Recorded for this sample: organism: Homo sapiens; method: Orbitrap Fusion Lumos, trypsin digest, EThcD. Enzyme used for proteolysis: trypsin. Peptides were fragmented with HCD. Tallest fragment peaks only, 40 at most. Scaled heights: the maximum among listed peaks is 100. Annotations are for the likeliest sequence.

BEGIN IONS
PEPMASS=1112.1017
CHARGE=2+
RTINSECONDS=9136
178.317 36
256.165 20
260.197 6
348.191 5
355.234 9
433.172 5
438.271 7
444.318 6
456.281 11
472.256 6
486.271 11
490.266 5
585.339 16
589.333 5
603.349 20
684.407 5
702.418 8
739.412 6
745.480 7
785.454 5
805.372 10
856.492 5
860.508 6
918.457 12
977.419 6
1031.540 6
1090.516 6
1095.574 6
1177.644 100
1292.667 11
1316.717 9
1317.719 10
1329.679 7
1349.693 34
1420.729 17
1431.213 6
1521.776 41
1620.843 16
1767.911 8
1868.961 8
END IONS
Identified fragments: [(256.17, "b3"), (260.20, "y2"), (348.19, "int. VTF"), (355.23, "b4"), (433.17, "int. DPGY"), (438.27, "b5-H2O"), (444.32, "y4"), (456.28, "b5"), (585.34, "b6-H2O"), (603.35, "b6"), (684.41, "b7-H2O"), (702.42, "b7"), (745.48, "y7"), (785.45, "b8-H2O"), (856.49, "b9-H2O"), (860.51, "y8"), (1177.64, "y11"), (1292.67, "y12"), (1349.69, "y13"), (1420.73, "y14"), (1521.78, "y15"), (1620.84, "y16"), (1767.91, "y17"), (1868.96, "y18")]
Proposed peptide: AALVTFVTAGDPGYDTSLAILK 99%
Modifications: none
Chemical formula: C102H163N23O32
Monoisotopic mass: 2222.1835 Da
Share of listed intensity explained: 72%
Bonds covered: 13 of 21
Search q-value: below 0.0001
Measured neutral mass: 2222.189 Da